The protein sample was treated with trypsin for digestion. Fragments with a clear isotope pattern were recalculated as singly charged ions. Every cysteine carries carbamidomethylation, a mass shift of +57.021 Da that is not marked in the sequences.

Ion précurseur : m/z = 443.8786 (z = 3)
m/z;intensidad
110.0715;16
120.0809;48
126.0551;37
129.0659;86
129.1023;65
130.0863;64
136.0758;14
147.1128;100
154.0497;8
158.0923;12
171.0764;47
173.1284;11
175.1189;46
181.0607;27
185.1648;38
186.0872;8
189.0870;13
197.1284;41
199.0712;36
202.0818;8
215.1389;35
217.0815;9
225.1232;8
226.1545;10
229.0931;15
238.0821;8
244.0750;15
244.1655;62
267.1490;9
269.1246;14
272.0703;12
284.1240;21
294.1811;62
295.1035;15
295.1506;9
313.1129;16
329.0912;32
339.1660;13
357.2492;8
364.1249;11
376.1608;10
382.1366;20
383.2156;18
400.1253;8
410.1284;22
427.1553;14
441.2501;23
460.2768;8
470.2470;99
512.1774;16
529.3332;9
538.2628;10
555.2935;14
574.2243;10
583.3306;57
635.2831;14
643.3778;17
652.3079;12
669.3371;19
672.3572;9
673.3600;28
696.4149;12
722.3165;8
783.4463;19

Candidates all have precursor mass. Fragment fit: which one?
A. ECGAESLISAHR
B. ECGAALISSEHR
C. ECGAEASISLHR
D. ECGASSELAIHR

A; ECGAESLISAHR. Matched b and y ions: 6 for A, 1 for B, 2 for C and 1 for D.

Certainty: 99%
Fragment assignments: 110.07 immonium H, 158.09 y(1)-NH3, 175.12 y(1), 272.07 b(2)-H2O, 295.15 y(2)-NH3, 329.09 b(3)-H2O, 383.22 y(3), 400.13 b(4)-H2O, 470.25 y(4), 583.33 y(5), 696.41 y(6), 783.45 y(7)